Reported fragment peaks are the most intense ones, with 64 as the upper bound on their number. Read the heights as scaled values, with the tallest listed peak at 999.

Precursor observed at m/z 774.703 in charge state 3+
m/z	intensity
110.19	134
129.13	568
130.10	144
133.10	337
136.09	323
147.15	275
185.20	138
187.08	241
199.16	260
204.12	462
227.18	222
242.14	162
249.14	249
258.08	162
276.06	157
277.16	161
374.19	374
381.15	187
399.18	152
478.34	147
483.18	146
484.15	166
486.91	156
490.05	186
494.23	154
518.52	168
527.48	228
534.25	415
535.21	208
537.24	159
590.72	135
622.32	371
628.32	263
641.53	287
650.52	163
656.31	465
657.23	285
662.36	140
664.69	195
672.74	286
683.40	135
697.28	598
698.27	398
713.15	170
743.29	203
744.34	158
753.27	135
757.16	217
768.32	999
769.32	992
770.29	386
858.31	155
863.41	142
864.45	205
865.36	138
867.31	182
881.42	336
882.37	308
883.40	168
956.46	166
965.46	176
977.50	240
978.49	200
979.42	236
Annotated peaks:
  110.19 imm(H)
  129.13 y1-H2O
  136.09 imm(Y)
  147.15 y1
  187.08 y2-NH3
  199.16 a2
  204.12 y2
  227.18 b2
  374.19 y4
  527.48 b9++
  534.25 y5
  628.32 a5
  641.53 b11++
  656.31 b5
  697.28 y6
  753.27 b6
  768.32 y7
  863.41 y8-H2O
  864.45 y8-NH3
  865.36 y8-NH3 isotope
  867.31 b7
  881.42 y8
  979.42 b8-NH3
Candidates:
* IIEHYPNEGLDC[Carbamidomethyl]LAYC[Carbamidomethyl]GIGK, probability 99%
Modified residues: carbamidomethylation on C12 and carbamidomethylation on C16; Intensity explained: 45%; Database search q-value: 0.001; Taxon: Mus musculus; Precursor neutral mass: 2321.087 Da; Residues whose order the peaks leave open: E3-Y5, E8-G9, L10-D11, G17-I18

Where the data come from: Sample origin: Mus musculus. The study asks how the piRNA-guided protein MIWI2 directs de novo DNA methylation of young transposable elements in male foetal germ cells. Anti-HA affinity purifications from foetal testes of mice carrying HA-tagged SPOCD1 were compared with the same purification from wild-type testes to find SPOCD1-associated proteins, with lysates treated with benzonase. Recorded for this sample: material: foetal testis; time: embryonic day 16.5; genotype: Spocd1 HA-tagged (Spocd1HA/+); treatment: benzonase; extract: anti-HA immunoprecipitation. Peptides were produced with trypsin as the protease. The spectra come from Orbitrap Fusion Lumos, and fragmentation was by HCD. The fragment scans are low resolution (about ±0.5 m/z).